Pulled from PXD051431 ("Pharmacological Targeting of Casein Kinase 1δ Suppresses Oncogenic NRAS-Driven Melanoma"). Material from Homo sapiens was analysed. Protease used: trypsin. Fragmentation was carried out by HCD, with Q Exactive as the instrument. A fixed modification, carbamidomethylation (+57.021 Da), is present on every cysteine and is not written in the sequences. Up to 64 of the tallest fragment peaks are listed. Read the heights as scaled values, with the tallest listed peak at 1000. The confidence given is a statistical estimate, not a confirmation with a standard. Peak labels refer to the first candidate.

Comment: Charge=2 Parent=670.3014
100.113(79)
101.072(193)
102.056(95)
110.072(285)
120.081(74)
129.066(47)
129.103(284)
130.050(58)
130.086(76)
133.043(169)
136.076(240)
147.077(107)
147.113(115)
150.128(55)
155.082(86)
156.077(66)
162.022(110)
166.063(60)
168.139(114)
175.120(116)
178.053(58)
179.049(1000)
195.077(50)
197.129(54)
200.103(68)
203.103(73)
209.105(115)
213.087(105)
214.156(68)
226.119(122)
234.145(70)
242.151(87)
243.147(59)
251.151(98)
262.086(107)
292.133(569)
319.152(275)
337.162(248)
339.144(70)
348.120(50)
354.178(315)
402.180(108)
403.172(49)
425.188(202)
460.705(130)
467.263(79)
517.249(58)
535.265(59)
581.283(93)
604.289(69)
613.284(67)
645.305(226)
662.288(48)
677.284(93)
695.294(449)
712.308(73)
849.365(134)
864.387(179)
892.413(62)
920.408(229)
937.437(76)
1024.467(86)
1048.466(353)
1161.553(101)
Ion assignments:
  179.05 y1 +C
  292.13 y2 +L
  645.31 y6
  209.11 b2 +HA
  337.16 b3 +Q
  535.27 b5 +PT
  695.29 b6 +C
  849.37 b8 +PG
  425.19 b8²⁺
  920.41 b9 +A
  460.71 b9²⁺
  1048.47 b10 +Q
  1161.55 b11 +L
  581.28 b11²⁺
  402.18 y3-H2O
  319.15 b3-H2O
  517.25 b5-H2O
  677.28 b6-H2O
  339.14 b6-H2O²⁺
  892.41 a9
  129.07 int(GA)
  155.08 int(PG)
  200.10 int(AQ)
  214.16 int(QL-CO)
  226.12 int(QP)
  242.15 int(QL)
  262.09 int(TC)
  354.18 int(PGAQ)
  467.26 int(PGAQL)
  101.07 imm Q
  110.07 imm H
  133.04 imm C(cam)
Putative IDs:
- HAQPTCPGAQLC [99%]
Modified residues: only the fixed ones | Elemental formula: C54H86N18O18S2 | Calculated monoisotopic mass: 1338.5809 Da | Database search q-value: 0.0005 | Protein: Fatty acid synthase (FASN, P49327) | Termini: one end was not made by the enzyme | Order not shown by the fragments: H1-A2, P4-T5, P7-G8